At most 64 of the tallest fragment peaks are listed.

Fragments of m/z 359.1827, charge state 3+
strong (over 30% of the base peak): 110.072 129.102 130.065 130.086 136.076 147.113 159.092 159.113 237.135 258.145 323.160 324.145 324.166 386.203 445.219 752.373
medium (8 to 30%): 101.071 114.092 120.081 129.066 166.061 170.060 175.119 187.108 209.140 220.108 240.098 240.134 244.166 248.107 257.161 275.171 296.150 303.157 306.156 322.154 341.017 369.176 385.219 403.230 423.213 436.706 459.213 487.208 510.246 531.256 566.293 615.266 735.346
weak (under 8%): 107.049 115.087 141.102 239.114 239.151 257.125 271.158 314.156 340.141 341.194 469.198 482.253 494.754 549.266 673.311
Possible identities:
#1 SVHWYQQK (secure, 99%)
Modified residues: none
Chemical formula: C50H70N14O13
Monoisotopic mass: 1074.5247 Da
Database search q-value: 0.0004
Source protein: Immunoglobulin lambda variable 3-21 (IGLV3-21, P80748)
Position in protein: 50-57
Observed mass: 1074.526 Da
Order not shown by the fragments: none
Fragment ions: y1 at 147.113 | y2 at 275.171 | y3 at 403.230 | y4 at 566.293 | y5 at 752.373 | y6^2 at 445.219 | y7^2 at 494.754 | b2 at 187.108 | b3 at 324.166 | b4 at 510.246 | b5 at 673.311 | y1-18 at 129.102 | y1-17 at 130.086 | y2-18 at 257.161 | y2-17 at 258.145 | y3-18 at 385.219 | y3-17 at 386.203 | y4-17 at 549.266 | y5-17 at 735.346 | y6-17^2 at 436.706 | b3-18 at 306.156 | a2 at 159.113 | a4 at 482.253 | int. VH-28 at 209.140 | int. VH at 237.135 | int. QQ at 257.125 | int. HW-28 at 296.150 | int. HW at 324.145 | int. VHW at 423.213 | int. HWY at 487.208 | int. HWYQ at 615.266 | immonium Q at 101.071 | immonium H at 110.072 | immonium Y at 136.076 | immonium W at 159.092

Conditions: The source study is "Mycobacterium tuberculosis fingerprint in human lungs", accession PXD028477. Organisms in this study: Homo sapiens and Mycobacterium tuberculosis H37Rv. Sample details: material: exhaled breath condensate; extract: total protein, trypsin digest. Enzyme: trypsin. The mass spectrometer used for acquisition was Q Exactive HF-X.